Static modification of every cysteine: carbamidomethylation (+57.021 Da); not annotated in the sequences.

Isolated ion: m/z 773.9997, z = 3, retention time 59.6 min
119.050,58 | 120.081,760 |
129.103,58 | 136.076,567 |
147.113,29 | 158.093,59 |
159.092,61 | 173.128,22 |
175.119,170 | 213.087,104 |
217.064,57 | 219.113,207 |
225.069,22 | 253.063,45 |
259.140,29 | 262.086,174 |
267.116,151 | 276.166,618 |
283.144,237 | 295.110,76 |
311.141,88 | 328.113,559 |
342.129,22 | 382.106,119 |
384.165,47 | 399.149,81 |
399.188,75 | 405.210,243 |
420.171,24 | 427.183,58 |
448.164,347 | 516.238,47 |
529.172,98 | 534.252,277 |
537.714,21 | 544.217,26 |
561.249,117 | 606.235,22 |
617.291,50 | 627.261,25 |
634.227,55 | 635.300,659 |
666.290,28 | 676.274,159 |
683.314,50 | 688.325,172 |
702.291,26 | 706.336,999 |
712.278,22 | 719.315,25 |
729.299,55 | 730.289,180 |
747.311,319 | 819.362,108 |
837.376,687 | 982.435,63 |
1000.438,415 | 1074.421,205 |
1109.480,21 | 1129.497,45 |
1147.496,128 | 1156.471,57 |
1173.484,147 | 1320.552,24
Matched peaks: 175.119 [y1], 276.166 [y2], 405.210 [y3], 534.252 [y4], 635.300 [y5], 706.336 [y6], 837.376 [y7], 1000.438 [y8], 1147.496 [y9], 262.086 [b2], 448.164 [b3], 561.249 [b4], 676.274 [b5], 747.311 [b6], 1074.421 [b9], 1173.484 [b10], 1320.552 [b11], 158.093 [y1-NH3], 259.140 [y2-NH3], 516.238 [y4-H2O], 617.291 [y5-H2O], 688.325 [y6-H2O], 819.362 [y7-H2O], 982.435 [y8-H2O], 1129.497 [y9-H2O], 384.165 [b3-CH4SO], 544.217 [b4-NH3], 683.314 [b6-CH4SO], 729.299 [b6-H2O], 730.289 [b6-NH3], 1156.471 [b10-NH3], 420.171 [a3], 719.315 [a6], 213.087 [internal PD], 267.116 [internal YM-CO], 283.144 [internal FY-CO], 295.110 [internal YM], 311.141 [internal FY], 328.113 [internal PDD], 399.149 [internal DAPD], 427.183 [internal PDDV], 120.081 [imm F], 136.076 [imm Y], 159.092 [imm W]
Candidate peptides:
1) M[Oxidation]NWIDAPDDVFYMATEETR	high
Modified residues: oxidation on M1
Chemical formula: C101H146N24O35S2
Monoisotopic mass: 2318.9824 Da
Precursor error: -2.2 ppm
Bonds covered: 15 of 18
Organism: Homo sapiens
Precursor neutral mass: 2318.977 Da
Order taken from the database: M1-N2, P7-D9

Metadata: Source species: Homo sapiens. Protein digestion was performed with trypsin. Fragmentation was carried out by HCD.